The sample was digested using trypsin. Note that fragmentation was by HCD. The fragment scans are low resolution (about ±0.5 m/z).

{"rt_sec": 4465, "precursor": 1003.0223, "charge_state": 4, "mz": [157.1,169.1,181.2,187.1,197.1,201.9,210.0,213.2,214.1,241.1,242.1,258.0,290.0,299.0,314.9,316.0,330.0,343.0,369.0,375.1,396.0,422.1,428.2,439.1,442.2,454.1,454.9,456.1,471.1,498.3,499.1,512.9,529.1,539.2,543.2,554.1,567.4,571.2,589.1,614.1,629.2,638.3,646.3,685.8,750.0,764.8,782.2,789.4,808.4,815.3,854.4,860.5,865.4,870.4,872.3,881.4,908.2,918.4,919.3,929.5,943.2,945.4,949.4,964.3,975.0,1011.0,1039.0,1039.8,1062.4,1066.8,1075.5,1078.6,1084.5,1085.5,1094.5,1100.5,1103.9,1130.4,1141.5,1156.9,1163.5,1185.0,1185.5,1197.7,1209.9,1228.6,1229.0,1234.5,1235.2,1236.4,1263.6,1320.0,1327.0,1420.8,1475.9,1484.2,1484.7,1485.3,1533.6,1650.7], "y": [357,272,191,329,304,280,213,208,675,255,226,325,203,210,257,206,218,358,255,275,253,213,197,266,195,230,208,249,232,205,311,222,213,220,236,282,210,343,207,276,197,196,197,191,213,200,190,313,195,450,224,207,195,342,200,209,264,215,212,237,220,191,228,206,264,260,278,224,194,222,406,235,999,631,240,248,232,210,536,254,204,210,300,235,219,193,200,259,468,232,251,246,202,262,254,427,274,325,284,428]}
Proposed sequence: (cam)-AISNNEADAVTLDGGLVYEAGLKPNNLKPVVAEFHGTK (40%) or AISNNEAD(cam)AVTLDGGLVYEAGLKPNNLKPVVAEFHGTK (10%) or AISNNEADAVTLDGGLVYEAGLKPNNLKPVVAEFH(cam)GTK (10%) or something else (40%)
Observed mass: 4008.060 Da
Interpreted peaks (first sequence):
m/z 442.2: y4
m/z 589.1: y5
m/z 789.4: y7
m/z 1084.5: y10
m/z 1650.7: y15
m/z 975.0: y18(2+)
m/z 1011.0: y19(2+)
m/z 1075.5: y20(2+)
m/z 1156.9: y21(2+)
m/z 1320.0: y25(2+)
m/z 1484.2: y28(2+)
m/z 1533.6: y29(2+)
m/z 872.3: b8
m/z 943.2: b9
m/z 1229.0: b24(2+)
m/z 539.2: b5-H2O
m/z 214.1: a2
m/z 1085.5: y10 M+1